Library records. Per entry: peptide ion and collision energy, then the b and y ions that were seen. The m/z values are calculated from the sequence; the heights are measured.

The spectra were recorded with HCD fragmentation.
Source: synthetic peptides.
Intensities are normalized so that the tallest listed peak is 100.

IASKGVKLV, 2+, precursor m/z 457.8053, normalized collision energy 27
(118.086,15) (y1)
(185.128,59) (b2)
(231.170,44) (y2)
(272.160,8) (b3)
(322.229,3) (y6^2)
(342.724,14) (b7^2)
(359.265,15) (y3)
(365.745,60) (y7^2)
(399.266,100) (b8^2)
(400.255,6) (b4)
(401.263,71) (y8^2)
(457.277,8) (b5)
(515.355,30) (y5)
(556.345,34) (b6)
(643.450,16) (y6)
(684.440,72) (b7)
(730.482,90) (y7)
(797.524,19) (b8)
(801.519,57) (y8)

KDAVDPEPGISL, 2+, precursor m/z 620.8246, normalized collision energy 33
(132.102,33) (y1)
(219.134,100) (y2)
(414.235,13) (b4)
(486.292,43) (y5)
(529.262,16) (b5)
(755.357,39) (b7)
(909.431,38) (b9)
(1022.515,51) (b10)

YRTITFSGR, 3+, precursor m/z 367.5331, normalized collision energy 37
(160.589,1) (b2^2)
(175.119,51) (y1)
(211.113,2) (b3^2)
(232.140,25) (y2)
(233.624,1) (y4^2)
(319.172,100) (y3)
(320.172,60) (b2)
(421.219,46) (b3)
(466.241,59) (y4)
(534.303,17) (b4)
(567.289,15) (y5)
(635.351,6) (b5)

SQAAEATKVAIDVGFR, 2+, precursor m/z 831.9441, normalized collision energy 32
(175.119,16) (y1)
(216.098,78) (b2)
(287.135,65) (b3)
(322.187,3) (y2)
(358.172,26) (b4)
(379.209,14) (y3)
(478.277,100) (y4)
(487.215,15) (b5)
(502.798,4) (y9^2)
(553.322,4) (y10^2)
(558.252,11) (b6)
(588.840,6) (y11^2)
(593.304,25) (y5)
(593.309,25) (b12^2)
(653.362,10) (y12^2)
(659.299,8) (b7)
(688.880,20) (y13^2)
(706.388,16) (y6)
(724.399,32) (y14^2)
(777.425,72) (y7)
(787.394,6) (b8)
(788.428,7) (y15^2)
(876.494,81) (y8)
(886.463,15) (b9)
(957.500,6) (b10)
(1004.589,51) (y9)
(1070.584,5) (b11)
(1105.636,66) (y10)
(1176.674,60) (y11)
(1185.611,9) (b12)
(1305.716,41) (y12)
(1376.753,25) (y13)
(1447.790,26) (y14)

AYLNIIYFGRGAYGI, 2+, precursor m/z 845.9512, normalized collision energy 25
(132.102,2) (y1)
(189.123,6) (y2)
(235.108,35) (b2)
(348.192,18) (b3)
(352.187,13) (y3)
(423.224,1) (y4)
(462.235,37) (b4)
(480.245,2) (y5)
(558.795,1) (y10^2)
(575.319,44) (b5)
(634.843,3) (b11^2)
(636.346,5) (y6)
(670.362,5) (b12^2)
(688.403,14) (b6)
(693.368,35) (y7)
(728.901,2) (y13^2)
(751.893,2) (b13^2)
(780.404,2) (b14^2)
(840.436,41) (y8)
(851.466,4) (b7)
(998.535,3) (b8)
(1003.500,98) (y9)
(1116.584,100) (y10)
(1211.657,7) (b10)
(1229.668,16) (y11)
(1268.679,3) (b11)
(1339.716,17) (b12)
(1343.711,19) (y12)
(1456.795,5) (y13)
(1502.779,2) (b13)
(1559.801,1) (b14)

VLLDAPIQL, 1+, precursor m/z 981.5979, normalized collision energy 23
(213.160,1) (b2)
(260.160,6) (y2)
(373.245,1) (y3)
(441.271,2) (b4)
(470.297,100) (y4)
(512.308,13) (b5)
(541.334,15) (y5)
(609.361,9) (b6)
(656.361,7) (y6)
(722.445,20) (b7)
(769.445,8) (y7)
(850.503,27) (b8)
(882.529,1) (y8)

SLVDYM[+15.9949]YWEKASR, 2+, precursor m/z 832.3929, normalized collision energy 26
(175.119,10) (y1)
(201.123,65) (b2)
(262.151,15) (y2)
(300.192,15) (b3)
(333.188,25) (y3)
(415.219,25) (b4)
(461.283,34) (y4)
(543.755,8) (y8^2)
(578.282,10) (b5)
(590.326,28) (y5)
(625.287,63) (y9^2)
(682.801,62) (y10^2)
(725.317,9) (b6)
(732.335,100) (y11^2)
(776.405,42) (y6)
(788.877,9) (y12^2)
(888.381,6) (b7)
(939.468,55) (y7)
(1074.460,3) (b8)
(1086.504,37) (y8)
(1203.503,6) (b9)
(1249.567,21) (y9)
(1364.594,41) (y10)
(1463.662,9) (y11)

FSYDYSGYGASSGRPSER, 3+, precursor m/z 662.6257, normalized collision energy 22
(175.119,4) (y1)
(235.108,39) (b2)
(473.739,3) (y9^2)
(502.249,11) (y10^2)
(513.198,15) (b4)
(583.781,10) (y11^2)
(612.292,37) (y12^2)
(655.808,84) (y13^2)
(676.261,6) (b5)
(737.339,59) (y14^2)
(794.853,70) (y15^2)
(876.385,100) (y16^2)
(919.901,38) (y17^2)

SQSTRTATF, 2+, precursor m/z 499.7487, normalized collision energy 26
(166.086,20) (y1)
(216.098,47) (b2)
(267.134,20) (y2)
(303.130,4) (b3)
(331.167,1) (b6^2)
(338.171,1) (y3)
(366.685,2) (b7^2)
(392.203,1) (y7^2)
(417.209,9) (b8^2)
(439.219,1) (y4)
(456.233,3) (y8^2)
(560.279,4) (b5)
(595.320,3) (y5)
(661.326,3) (b6)
(696.367,12) (y6)
(732.363,21) (b7)
(783.400,100) (y7)
(833.411,21) (b8)
(911.458,1) (y8)

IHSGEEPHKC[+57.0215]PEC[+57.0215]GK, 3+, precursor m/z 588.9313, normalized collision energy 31
(147.113,4) (y1)
(204.134,4) (y2)
(251.150,45) (b2)
(338.182,4) (b3)
(364.165,10) (y3)
(439.697,5) (y7^2)
(508.226,5) (y8^2)
(556.752,43) (y9^2)
(588.267,13) (b10^2)
(590.260,10) (y5)
(621.274,3) (y10^2)
(653.289,11) (b6)
(714.306,15) (y12^2)
(750.291,13) (y6)
(757.822,100) (y13^2)
(826.351,7) (y14^2)
(878.386,9) (y7)
(1112.498,3) (y9)